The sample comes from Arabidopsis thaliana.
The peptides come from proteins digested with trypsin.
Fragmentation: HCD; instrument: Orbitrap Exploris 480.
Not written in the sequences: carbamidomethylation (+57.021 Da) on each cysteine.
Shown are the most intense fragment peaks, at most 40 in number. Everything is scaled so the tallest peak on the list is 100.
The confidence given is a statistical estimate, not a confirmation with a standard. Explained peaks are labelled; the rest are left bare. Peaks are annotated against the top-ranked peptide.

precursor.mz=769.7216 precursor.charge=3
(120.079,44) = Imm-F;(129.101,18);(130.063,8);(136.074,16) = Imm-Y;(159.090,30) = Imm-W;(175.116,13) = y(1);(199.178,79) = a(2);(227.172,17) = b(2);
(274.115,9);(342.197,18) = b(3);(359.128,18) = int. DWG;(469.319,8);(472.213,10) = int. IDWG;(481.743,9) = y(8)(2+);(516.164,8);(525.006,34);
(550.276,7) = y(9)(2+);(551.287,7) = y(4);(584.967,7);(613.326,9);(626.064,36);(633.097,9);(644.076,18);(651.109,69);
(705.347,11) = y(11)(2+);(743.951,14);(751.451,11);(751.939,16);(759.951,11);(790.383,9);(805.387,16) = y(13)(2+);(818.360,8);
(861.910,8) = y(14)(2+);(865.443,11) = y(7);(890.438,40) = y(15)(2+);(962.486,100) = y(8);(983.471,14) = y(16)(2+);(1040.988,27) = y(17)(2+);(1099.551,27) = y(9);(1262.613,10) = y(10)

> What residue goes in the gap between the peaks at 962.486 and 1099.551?
Observed difference: 137.065. Matching residue: histidine (H). Residue mass: 137.059.

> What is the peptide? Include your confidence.
LIDWGLAEFYHPGKEYNVR (very strong)

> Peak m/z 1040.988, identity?
m/z 1040.988 is due to y(17)(2+), that is, the last 17 residues (DWGLAEFYHPGKEYNVR), charge 2+.

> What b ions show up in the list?
b2 and b3.

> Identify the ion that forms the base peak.
m/z 962.486 = y(8); the last 8 residues (PGKEYNVR), charge 1+.

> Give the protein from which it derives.
Casein kinase II subunit alpha-1 (CKA1, Q08467), residues 244 to 262 (not unique: other genes encoding it, 11).